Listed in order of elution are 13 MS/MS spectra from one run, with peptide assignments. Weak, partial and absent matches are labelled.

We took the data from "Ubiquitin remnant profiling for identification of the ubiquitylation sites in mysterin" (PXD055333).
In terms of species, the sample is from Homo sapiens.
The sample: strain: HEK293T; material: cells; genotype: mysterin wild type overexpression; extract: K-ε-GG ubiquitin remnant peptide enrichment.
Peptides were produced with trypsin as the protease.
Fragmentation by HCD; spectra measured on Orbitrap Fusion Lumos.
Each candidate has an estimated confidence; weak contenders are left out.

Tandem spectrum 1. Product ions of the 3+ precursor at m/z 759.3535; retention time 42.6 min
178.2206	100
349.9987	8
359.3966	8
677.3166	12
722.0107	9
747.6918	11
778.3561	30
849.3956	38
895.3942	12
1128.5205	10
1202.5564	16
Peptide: LMELHGEGSSSGK[+114.0429]ATGDETGAK
Match confidence: 0.60
Not ruled out: something unlisted - 0.40
Neutral mass: 2275.039 Da
Peaks accounted for:
m/z 677.3166: y7
m/z 778.3561: y8
m/z 849.3956: y9
m/z 895.3942: y18^2
m/z 1128.5205: b11

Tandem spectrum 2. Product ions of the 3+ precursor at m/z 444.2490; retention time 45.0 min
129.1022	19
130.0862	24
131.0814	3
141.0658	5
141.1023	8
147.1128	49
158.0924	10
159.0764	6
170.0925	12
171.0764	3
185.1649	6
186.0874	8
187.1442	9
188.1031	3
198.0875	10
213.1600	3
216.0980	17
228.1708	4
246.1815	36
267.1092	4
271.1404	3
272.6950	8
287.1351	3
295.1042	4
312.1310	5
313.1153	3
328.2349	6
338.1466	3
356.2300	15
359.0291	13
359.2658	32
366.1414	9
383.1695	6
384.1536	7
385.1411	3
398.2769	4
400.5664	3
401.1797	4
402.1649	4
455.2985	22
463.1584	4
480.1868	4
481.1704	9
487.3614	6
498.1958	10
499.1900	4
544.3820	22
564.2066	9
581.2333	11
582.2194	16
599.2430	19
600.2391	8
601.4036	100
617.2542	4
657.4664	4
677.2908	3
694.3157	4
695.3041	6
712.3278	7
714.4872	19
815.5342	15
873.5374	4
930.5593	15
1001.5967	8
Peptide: GGTNADTIK[+114.0429]LVK
Match confidence: 0.99
Chemical formula: C56H99N17O20; Explained intensity: 72%; Protein: E3 ubiquitin-protein ligase RNF213 (RNF213, Q63HN8); Neutral mass: 1329.725 Da
Peaks accounted for:
m/z 129.1022: y1-H2O
m/z 130.0862: y1-NH3
m/z 131.0814: int. GT-CO
m/z 141.0658: int. GT-H2O
m/z 147.1128: y1
m/z 158.0924: int. NA-CO
m/z 159.0764: int. GT
m/z 185.1649: int. LV-CO
m/z 186.0874: int. NA
m/z 188.1031: a3
m/z 198.0875: b3-H2O
m/z 213.1600: int. LV
m/z 216.0980: b3
m/z 228.1708: y2-H2O
m/z 246.1815: y2
m/z 287.1351: int. TNA
m/z 312.1310: b4-H2O
m/z 313.1153: b4-NH3
m/z 328.2349: int. IK[+114.0429]-CO
m/z 356.2300: int. IK[+114.0429]
m/z 359.2658: y3
m/z 383.1695: b5-H2O
m/z 384.1536: b5-NH3
m/z 401.1797: b5
m/z 402.1649: int. TNAD
m/z 455.2985: int. K[+114.0429]LV
m/z 498.1958: b6-H2O
m/z 599.2430: b7-H2O
m/z 601.4036: y4
m/z 617.2542: b7
m/z 712.3278: b8-H2O
m/z 714.4872: y5
m/z 815.5342: y6
m/z 930.5593: y7
m/z 1001.5967: y8

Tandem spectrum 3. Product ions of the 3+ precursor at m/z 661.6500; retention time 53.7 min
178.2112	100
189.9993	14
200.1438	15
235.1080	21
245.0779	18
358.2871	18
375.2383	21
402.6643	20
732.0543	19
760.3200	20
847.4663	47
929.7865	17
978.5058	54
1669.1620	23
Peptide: QTEDLTSTEMTEK[+114.0429]SIR
Match confidence: 0.60
Not ruled out: something unlisted - 0.40
Neutral mass: 1981.928 Da
Peaks accounted for:
m/z 375.2383: y3
m/z 847.4663: y6
m/z 978.5058: y7

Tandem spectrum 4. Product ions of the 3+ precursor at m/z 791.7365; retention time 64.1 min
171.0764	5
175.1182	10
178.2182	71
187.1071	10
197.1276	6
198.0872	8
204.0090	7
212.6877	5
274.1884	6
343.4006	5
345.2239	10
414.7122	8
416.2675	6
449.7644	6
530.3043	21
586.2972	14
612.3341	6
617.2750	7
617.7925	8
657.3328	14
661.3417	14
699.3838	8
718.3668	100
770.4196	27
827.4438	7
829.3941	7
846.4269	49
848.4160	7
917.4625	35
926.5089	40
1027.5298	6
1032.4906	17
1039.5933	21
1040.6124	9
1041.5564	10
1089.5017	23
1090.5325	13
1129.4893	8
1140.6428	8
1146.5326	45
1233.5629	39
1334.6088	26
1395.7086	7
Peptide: ASGAGK[+114.0429]AIGVLTSGGDAQGMNAAVR
Match confidence: 0.99
Chemical formula: C96H165N33O35S; Explained intensity: 75%; Protein: ATP-dependent 6-phosphofructokinase, liver type (PFKL, P17858); Neutral mass: 2372.188 Da
Peaks accounted for:
m/z 175.1182: y1
m/z 198.0872: b3-H2O
m/z 274.1884: y2
m/z 345.2239: y3
m/z 416.2675: y4
m/z 530.3043: y5
m/z 586.2972: b6
m/z 617.2750: y13^2
m/z 657.3328: b7
m/z 661.3417: y6
m/z 718.3668: y7
m/z 770.4196: b8
m/z 827.4438: b9
m/z 829.3941: y8-NH3
m/z 846.4269: y8
m/z 848.4160: b19-NH3^2
m/z 917.4625: y9
m/z 926.5089: b10
m/z 1032.4906: y10
m/z 1039.5933: b11
m/z 1089.5017: y11
m/z 1129.4893: y12-NH3
m/z 1140.6428: b12
m/z 1146.5326: y12
m/z 1233.5629: y13
m/z 1334.6088: y14

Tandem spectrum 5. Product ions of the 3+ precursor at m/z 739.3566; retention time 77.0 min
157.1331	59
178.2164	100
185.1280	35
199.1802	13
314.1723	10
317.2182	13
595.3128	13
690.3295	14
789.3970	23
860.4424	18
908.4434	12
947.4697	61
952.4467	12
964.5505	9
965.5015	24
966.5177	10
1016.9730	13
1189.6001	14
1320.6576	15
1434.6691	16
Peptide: NALESYAFNMKSAVEDEGLK
Match confidence: 0.90
Chemical formula: C96H150N24O34S; Explained intensity: 32%; Protein: Heat shock 70 kDa protein 1A (HSPA1A, P0DMV8); Neutral mass: 2215.048 Da
Peaks accounted for:
m/z 314.1723: int. ALE
m/z 317.2182: y3
m/z 690.3295: y6
m/z 789.3970: y7
m/z 860.4424: y8
m/z 947.4697: y9
m/z 1320.6576: y12

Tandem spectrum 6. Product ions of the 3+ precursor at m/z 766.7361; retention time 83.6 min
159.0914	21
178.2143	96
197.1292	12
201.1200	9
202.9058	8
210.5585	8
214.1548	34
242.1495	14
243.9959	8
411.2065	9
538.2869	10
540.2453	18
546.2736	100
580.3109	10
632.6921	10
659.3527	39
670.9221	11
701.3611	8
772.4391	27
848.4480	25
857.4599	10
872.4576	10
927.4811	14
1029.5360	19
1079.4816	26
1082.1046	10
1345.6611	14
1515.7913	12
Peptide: QIWQNLGLDDTK[+114.0429]ILPGNMK
Match confidence: 0.90
Chemical formula: C101H164N28O31S; Explained intensity: 50%; Protein: Alanine--tRNA ligase, cytoplasmic (AARS1, P49588); Neutral mass: 2297.186 Da
Peaks accounted for:
m/z 159.0914: imm W
m/z 214.1548: a2
m/z 242.1495: b2
m/z 411.2065: b3-NH3
m/z 538.2869: b4-H2O
m/z 546.2736: y5
m/z 659.3527: y6
m/z 772.4391: y7
m/z 927.4811: y16-NH3^2
m/z 1345.6611: y11
m/z 1515.7913: y13

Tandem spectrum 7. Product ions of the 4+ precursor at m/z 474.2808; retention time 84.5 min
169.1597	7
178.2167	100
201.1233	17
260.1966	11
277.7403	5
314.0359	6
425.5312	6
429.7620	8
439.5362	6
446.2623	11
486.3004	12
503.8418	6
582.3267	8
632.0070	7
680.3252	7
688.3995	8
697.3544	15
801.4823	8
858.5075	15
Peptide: DIKPENLLLGLK[+114.0429]GELK
Match confidence: 0.90
Chemical formula: C85H148N22O26; Explained intensity: 42%; Protein: Aurora kinase B (AURKB, Q96GD4); Neutral mass: 1893.094 Da
Peaks accounted for:
m/z 201.1233: a2
m/z 260.1966: y2
m/z 429.7620: y7^2
m/z 446.2623: y4
m/z 486.3004: y8^2
m/z 680.3252: b6-NH3
m/z 688.3995: y5
m/z 697.3544: b6
m/z 801.4823: y6
m/z 858.5075: y7

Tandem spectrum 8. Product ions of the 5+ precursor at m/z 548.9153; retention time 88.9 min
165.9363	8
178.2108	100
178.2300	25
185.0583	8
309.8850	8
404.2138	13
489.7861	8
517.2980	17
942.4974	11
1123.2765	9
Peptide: LIAHAGSLLNLAK[+114.0429]HAASTVQILGAEK
Match confidence: 0.60
Not ruled out: something unlisted - 0.40
Neutral mass: 2739.540 Da
Peaks accounted for:
m/z 404.2138: y4
m/z 517.2980: y5

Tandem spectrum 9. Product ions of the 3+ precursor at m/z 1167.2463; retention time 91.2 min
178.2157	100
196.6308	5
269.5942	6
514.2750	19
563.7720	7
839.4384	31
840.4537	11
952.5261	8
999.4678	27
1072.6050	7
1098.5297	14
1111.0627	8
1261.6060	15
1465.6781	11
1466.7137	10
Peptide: LSSIK[+114.0429]SQTIYEIIDNSQGFYVC[+57.0215]PVEPQNR
Match confidence: 0.90
Chemical formula: C153H239N41O51S; Explained intensity: 52%; Protein: Phosphoserine aminotransferase (PSAT1, Q9Y617); Neutral mass: 3498.717 Da
Peaks accounted for:
m/z 514.2750: y4
m/z 839.4384: y7
m/z 840.4537: b7-H2O
m/z 999.4678: y8
m/z 1072.6050: b9
m/z 1098.5297: y9
m/z 1111.0627: b19-H2O^2
m/z 1261.6060: y10
m/z 1465.6781: y12

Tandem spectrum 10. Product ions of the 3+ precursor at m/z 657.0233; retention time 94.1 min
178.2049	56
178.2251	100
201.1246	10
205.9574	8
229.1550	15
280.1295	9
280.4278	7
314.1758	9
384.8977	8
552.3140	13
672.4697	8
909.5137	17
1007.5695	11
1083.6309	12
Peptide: [+42.0106]-SFLK[+114.0429]SFPPPGPAEGLLR
Match confidence: 0.60
Not ruled out: something unlisted - 0.40
Neutral mass: 1968.048 Da
Peaks accounted for:
m/z 552.3140: y11^2
m/z 909.5137: y9

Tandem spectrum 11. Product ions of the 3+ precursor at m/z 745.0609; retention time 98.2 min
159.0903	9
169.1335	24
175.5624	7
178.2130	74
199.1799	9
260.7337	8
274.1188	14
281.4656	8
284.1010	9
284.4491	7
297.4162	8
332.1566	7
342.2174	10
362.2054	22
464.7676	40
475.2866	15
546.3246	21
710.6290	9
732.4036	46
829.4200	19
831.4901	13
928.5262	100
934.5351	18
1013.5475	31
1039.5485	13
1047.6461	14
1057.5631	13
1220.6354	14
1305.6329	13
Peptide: DWSK[+114.0429]VVLAYEPVWAIGTGK
Match confidence: 0.90
Chemical formula: C105H157N25O29; Explained intensity: 64%; Protein: Triosephosphate isomerase (TPI1, P60174); Neutral mass: 2232.161 Da
Peaks accounted for:
m/z 159.0903: imm W
m/z 274.1188: a2
m/z 284.1010: b2-H2O
m/z 362.2054: y4
m/z 464.7676: y9^2
m/z 475.2866: y5
m/z 546.3246: y6
m/z 732.4036: y7
m/z 829.4200: b6
m/z 928.5262: y9
m/z 1013.5475: b8
m/z 1039.5485: y10-H2O
m/z 1057.5631: y10
m/z 1220.6354: y11
m/z 1305.6329: b10

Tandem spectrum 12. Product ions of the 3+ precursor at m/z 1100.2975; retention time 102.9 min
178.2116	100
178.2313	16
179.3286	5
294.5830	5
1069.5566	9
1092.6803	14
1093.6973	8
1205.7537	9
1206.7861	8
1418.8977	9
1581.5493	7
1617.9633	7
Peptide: NDEELNKLLGK[+114.0429]VTIAQGGVLPNIQAVLLPK
Match confidence: 0.50
Not ruled out: NDEELNK[+114.0429]LLGKVTIAQGGVLPNIQAVLLPK - 0.10; something unlisted - 0.40
Positional isomers that this scan does not fully resolve.
Neutral mass: 3297.871 Da
Peaks accounted for for the first candidate:
m/z 1069.5566: b9
m/z 1092.6803: y10
m/z 1205.7537: y11
m/z 1418.8977: y14
m/z 1617.9633: y16

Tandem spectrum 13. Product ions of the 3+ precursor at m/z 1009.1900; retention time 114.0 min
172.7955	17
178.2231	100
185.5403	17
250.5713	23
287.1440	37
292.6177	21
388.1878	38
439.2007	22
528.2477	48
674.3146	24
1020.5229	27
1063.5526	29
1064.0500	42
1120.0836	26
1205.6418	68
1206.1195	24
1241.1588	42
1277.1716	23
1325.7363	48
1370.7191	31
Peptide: [+42.0106]-MITSAAGIISLLDEDEPQLK[+114.0429]EFALHK
Match confidence: 0.55
Not ruled out: [+42.0106]-MITSAAGIISLLDEDEPQLKEFALHK[+114.0429] - 0.05; something unlisted - 0.40
Positional isomers that this scan does not fully resolve.
Neutral mass: 3024.548 Da
Peaks accounted for for the first candidate:
m/z 287.1440: b2
m/z 388.1878: b3
m/z 528.2477: b5-H2O
m/z 674.3146: b7
m/z 1063.5526: y17^2
m/z 1064.0500: y17^2+i
m/z 1120.0836: y18^2
m/z 1206.1195: b21^2